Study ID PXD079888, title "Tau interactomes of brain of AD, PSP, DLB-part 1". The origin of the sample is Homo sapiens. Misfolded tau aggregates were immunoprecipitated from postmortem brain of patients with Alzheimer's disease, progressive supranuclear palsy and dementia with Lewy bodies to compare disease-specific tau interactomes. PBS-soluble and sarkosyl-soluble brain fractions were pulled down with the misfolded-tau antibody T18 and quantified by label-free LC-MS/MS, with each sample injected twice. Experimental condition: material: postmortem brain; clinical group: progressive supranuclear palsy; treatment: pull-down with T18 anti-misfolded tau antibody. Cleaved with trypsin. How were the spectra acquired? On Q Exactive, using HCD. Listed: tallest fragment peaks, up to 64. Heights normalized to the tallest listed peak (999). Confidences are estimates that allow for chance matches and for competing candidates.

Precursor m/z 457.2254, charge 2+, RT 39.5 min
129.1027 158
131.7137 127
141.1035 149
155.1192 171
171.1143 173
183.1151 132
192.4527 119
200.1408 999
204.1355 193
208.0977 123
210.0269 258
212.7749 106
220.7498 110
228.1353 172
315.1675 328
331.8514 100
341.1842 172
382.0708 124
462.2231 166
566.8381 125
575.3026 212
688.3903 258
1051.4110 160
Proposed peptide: KADHEADK (90%)
Modified residues: none
Molecular formula: C37H60N12O15
Share of listed intensity explained: 38%
Bond coverage: 3 of 7
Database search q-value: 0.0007
Protein match: Rho-associated protein kinase 2 (ROCK2, O75116)
Protein positions: 518-525
Organism: Homo sapiens
Peaks accounted for: y1-H2O 129.1027, b2-NH3 183.1151, b2 200.1408, b3 315.1675, y4 462.2231